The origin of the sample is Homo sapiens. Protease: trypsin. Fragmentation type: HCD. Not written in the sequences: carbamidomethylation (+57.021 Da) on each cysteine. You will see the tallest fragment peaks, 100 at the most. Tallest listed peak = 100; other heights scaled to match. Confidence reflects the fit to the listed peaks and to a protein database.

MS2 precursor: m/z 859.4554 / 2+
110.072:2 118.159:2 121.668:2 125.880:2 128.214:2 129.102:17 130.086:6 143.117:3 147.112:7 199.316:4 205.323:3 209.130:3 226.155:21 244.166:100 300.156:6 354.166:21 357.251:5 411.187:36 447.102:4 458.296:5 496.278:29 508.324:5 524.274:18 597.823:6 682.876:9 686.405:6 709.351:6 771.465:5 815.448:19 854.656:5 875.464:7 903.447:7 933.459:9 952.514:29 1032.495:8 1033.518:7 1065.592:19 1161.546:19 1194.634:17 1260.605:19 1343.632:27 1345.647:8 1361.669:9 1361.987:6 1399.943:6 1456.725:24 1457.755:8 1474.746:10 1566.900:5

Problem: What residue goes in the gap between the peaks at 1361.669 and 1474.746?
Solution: Between the peaks lies a gap of 113.077, matching leucine or isoleucine (L/I), for which the residue mass is 113.084.

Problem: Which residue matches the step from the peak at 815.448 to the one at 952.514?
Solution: The residue mass of histidine (H) is 137.059, which matches the gap of 137.066.

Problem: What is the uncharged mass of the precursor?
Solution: The expression (m/z − 1.00728) × 2 evaluates to 1716.896 Da.

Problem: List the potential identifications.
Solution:
#1 (pyro)-QELGIELHEEVTLPK (confidence 0.99)

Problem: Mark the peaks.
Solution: {"110.07": "Imm-H", "129.10": "y1-H2O+", "130.09": "y1-NH3+", "147.11": "y1+", "226.16": "y2-H2O+", "244.17": "y2+", "300.16": "internal ELG", "354.17": "b3+", "357.25": "y3+", "411.19": "b4+", "458.30": "y4+", "496.28": "a5+", "524.27": "b5+", "597.82": "y10++", "682.88": "y12++", "686.41": "y6+", "815.45": "y7+", "875.46": "a8+", "903.45": "b8+", "952.51": "y8+", "1032.50": "b9+", "1065.59": "y9+", "1161.55": "b10+", "1194.63": "y10+", "1260.61": "b11+", "1343.63": "b12-H2O+", "1361.67": "b12+", "1456.73": "b13-H2O+", "1474.75": "b13+"}

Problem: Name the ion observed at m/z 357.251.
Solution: m/z 357.251 is assigned as y3+, that is, the last 3 residues (LPK), charge 1+.

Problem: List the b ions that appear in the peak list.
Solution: b3, b4, b5, b8, b9, b10, b11, b12 and b13.

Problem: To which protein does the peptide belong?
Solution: Translin-associated factor X-interacting protein 1 (TSNAXIP1, Q2TAA8), residues 573 to 587.